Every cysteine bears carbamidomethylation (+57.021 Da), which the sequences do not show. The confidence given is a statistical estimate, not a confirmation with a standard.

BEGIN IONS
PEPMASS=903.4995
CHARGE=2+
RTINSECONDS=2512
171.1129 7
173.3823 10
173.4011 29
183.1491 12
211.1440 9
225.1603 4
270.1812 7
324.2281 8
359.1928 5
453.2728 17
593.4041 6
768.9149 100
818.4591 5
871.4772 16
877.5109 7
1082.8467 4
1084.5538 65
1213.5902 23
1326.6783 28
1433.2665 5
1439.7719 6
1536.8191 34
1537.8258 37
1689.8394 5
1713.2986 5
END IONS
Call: GLVPILEPEIDIASPDK
Chance of being right: 0.90
Mods: none | Monoisotopic mass: 1804.9822 Da | Error: +1.2 ppm | Matched intensity: 80% | Cleavages seen: 7 of 16 | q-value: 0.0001 | Residues whose order the peaks leave open: G1-L2, P8-S14, P15-K17
Annotation: 768.9149 = y14^2+, 1084.5538 = y10, 1537.8258 = y14 M+1, 1536.8191 = y14, 1326.6783 = y12, 1213.5902 = y11, 453.2728 = internal-PILE, 183.1491 = internal-PI-CO, 211.1440 = internal-PI, 324.2281 = internal-PIL, 171.1129 = b2, 270.1812 = b3, 1439.7719 = y13, 593.4041 = b6, 359.1928 = y3

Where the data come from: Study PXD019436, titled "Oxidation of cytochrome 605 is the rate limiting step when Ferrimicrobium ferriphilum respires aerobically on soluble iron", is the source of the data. Organism: Ferrimicrobium acidiphilum DSM 19497. Recorded for this sample: run type: fraction series; strain: DSM 19497; material: cells; fraction: basic reverse phase fraction 09. Protease for the digest: trypsin. The instrument was Orbitrap Fusion, and the fragmentation method was HCD.